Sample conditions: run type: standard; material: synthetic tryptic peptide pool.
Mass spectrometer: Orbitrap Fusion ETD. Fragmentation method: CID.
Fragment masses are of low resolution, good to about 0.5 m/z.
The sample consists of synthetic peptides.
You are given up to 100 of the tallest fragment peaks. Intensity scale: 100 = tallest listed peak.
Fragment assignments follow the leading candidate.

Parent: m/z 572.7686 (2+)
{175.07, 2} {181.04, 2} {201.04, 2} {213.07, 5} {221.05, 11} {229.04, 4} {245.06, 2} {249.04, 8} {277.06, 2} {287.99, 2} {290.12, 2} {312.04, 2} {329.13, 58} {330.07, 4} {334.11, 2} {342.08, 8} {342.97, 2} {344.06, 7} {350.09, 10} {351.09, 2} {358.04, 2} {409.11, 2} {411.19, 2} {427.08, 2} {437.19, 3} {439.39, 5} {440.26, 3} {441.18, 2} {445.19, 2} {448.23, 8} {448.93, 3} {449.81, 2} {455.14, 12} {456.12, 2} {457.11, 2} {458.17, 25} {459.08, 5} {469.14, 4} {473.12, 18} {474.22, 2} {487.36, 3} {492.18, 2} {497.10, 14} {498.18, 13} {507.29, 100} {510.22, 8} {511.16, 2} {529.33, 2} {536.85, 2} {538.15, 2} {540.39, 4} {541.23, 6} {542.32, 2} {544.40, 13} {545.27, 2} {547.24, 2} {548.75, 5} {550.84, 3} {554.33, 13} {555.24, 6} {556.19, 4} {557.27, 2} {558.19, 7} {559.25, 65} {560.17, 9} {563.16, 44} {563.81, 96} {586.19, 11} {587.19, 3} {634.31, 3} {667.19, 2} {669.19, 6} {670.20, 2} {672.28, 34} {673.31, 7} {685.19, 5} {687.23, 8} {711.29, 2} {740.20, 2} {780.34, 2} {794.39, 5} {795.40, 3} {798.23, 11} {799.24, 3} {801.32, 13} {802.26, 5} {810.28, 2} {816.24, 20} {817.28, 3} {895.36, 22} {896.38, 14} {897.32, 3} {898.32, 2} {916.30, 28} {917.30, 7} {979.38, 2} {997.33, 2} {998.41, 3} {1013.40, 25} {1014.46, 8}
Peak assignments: 175.07: y1 | 229.04: b2 | 329.13: y3 | 344.06: b3 | 445.19: a4 | 455.14: b4-H2O | 458.17: y4 | 459.08: y4 M+1 | 473.12: b4 | 474.22: b4 M+1 | 507.29: y9^2 | 541.23: y5-H2O | 542.32: y5-H2O M+1 | 558.19: a5 | 559.25: y5 | 560.17: y5 M+1 | 563.81: p-H2O^2 | 586.19: b5 | 587.19: b5 M+1 | 669.19: b6-H2O | 670.20: b6-H2O M+1 | 672.28: y6 | 673.31: y6 M+1 | 687.23: b6 | 798.23: b7-H2O | 799.24: b7-H2O M+1 | 801.32: y7 | 802.26: y7 M+1 | 816.24: b7 | 817.28: b7 M+1 | 895.36: b8-H2O | 896.38: b8-H2O M+1 | 916.30: y8 | 917.30: y8 M+1 | 1013.40: y9 | 1014.46: y9 M+1
Potential peptides:
1. MPDELTEPGR - high, 99%
Formula: C47H77N13O18S | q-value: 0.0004